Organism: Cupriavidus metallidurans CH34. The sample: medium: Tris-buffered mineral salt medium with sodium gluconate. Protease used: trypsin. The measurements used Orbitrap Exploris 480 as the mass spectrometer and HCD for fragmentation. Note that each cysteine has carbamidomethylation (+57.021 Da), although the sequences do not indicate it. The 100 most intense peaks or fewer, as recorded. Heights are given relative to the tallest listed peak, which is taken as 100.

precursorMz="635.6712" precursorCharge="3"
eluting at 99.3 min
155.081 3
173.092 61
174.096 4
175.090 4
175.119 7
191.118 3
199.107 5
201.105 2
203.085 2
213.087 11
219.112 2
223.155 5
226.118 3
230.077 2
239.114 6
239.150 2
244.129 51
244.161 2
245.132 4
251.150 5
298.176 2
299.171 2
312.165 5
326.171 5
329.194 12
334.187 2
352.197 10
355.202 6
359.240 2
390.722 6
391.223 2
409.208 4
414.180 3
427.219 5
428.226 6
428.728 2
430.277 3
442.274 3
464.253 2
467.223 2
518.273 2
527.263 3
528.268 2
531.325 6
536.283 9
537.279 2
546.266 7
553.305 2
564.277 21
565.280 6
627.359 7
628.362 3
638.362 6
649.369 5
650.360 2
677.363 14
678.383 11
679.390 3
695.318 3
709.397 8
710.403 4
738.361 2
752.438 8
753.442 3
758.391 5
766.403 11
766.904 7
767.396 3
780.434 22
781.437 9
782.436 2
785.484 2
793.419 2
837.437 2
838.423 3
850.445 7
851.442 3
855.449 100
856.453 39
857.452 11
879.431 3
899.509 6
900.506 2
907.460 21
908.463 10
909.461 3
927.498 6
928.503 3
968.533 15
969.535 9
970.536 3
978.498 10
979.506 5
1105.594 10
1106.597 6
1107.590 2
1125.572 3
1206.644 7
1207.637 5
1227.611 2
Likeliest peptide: VRPGVEAAFAGGDFTAALR [0.99]
Molecular formula: C85H133N25O25
Theoretical neutral mass: 1903.9904 Da
Error: +0.7 ppm
Bond coverage: 12 of 18
Protein match: Glycine--tRNA ligase beta subunit (glyS, Q1LR94)
Residues: 638-656
Observed mass: 1903.992 Da
Order not shown by the fragments: V1-E6, A17-L18
Fragment assignments:
- y1, 175.12
- y3, 359.24
- y4, 430.28
- y5, 531.33
- y7, 793.42
- y8, 850.45
- y9, 907.46
- y10, 978.50
- y11, 1125.57
- b6, 638.36
- b7, 709.40
- b7^2+, 355.20
- b8, 780.43
- b8^2+, 390.72
- b9, 927.50
- b9^2+, 464.25
- b13, 1227.61
- b15^2+, 738.36
- b2-17, 239.15
- a8, 752.44
- a9, 899.51
- internal GGD, 230.08
- b8^2+ 13C, 391.22
- b7 13C, 710.40
- a8 13C, 753.44
- b8 13C, 781.44
- b8 13C2, 782.44
- y8 13C, 851.44
- a9 13C, 900.51
- y9 13C, 908.46
- y9 13C2, 909.46
- b9 13C, 928.50
- y10 13C, 979.51
Probable co-eluting peptide: TAAMPDITHIPMGQIPGR [z=3] - b2 173.09, b3 244.13, y3 329.19, y4 442.27, y6 627.36, y7 758.39, y8 855.45, y9 968.53, y10 1105.59, y11 1206.64